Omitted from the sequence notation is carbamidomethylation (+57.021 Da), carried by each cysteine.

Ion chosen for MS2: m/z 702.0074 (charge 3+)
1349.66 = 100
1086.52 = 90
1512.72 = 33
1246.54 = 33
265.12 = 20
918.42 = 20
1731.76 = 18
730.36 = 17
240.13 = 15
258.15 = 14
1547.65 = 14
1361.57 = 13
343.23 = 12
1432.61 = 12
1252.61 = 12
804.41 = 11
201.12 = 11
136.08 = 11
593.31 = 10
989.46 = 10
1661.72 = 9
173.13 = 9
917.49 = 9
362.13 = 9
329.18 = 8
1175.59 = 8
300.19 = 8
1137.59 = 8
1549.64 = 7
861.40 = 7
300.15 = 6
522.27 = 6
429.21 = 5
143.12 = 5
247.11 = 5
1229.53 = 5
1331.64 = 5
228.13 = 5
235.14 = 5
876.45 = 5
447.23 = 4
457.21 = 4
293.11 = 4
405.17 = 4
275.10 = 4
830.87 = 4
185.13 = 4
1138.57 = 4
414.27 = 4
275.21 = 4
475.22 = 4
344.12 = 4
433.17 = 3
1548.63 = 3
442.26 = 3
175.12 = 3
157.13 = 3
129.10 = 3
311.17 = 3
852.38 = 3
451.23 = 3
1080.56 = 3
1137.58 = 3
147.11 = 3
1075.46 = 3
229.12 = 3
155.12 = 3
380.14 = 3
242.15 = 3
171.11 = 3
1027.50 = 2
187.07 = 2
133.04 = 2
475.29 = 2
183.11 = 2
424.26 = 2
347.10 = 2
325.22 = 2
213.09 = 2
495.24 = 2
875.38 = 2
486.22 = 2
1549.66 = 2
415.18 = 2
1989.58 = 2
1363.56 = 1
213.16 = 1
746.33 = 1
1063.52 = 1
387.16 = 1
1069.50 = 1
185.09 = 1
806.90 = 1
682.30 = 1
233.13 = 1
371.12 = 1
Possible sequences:
#1 EYSIVYPDGYLEAEAEKK - 0.99
PTMs: none
Molecular formula: C96H142N20O33
Bond coverage: 12 of 17
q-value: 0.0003
Protein's organism: Trichoplusia ni
Neutral mass: 2103.000 Da
Order taken from the database: E1-Y2, I4-V5, E12-E14, A15-E16
Peak labels: y1-18 (129.10) | imm(Y) (136.08) | y1 (147.11) | a2 (265.12) | b2-18 (275.10) | y2 (275.21) | b2 (293.11) | SIV internal (300.19) | y6-18(2+) (329.18) | b3-18 (362.13) | b3 (380.14) | YPDG internal (433.17) | b4-18 (475.22) | y4 (475.29) | y7 (804.41) | y8 (917.49) | y9-17 (1063.52) | y9 (1080.56) | y10 (1137.58) | y10+i (1138.57) | y11 (1252.61) | y12-18 (1331.64) | y12 (1349.66) | y13 (1512.72)

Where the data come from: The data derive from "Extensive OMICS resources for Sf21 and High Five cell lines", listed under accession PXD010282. Species listed for the study: Spodoptera frugiperda and Trichoplusia ni. Sample details: strain: High Five; material: cells; extract: tryptic peptides, high pH reversed-phase prefractionated; method: MaxQuant Andromeda peak list, HCD FTMS. Proteins were proteolysed with trypsin. Fragments with a clear isotope pattern were recalculated as singly charged ions.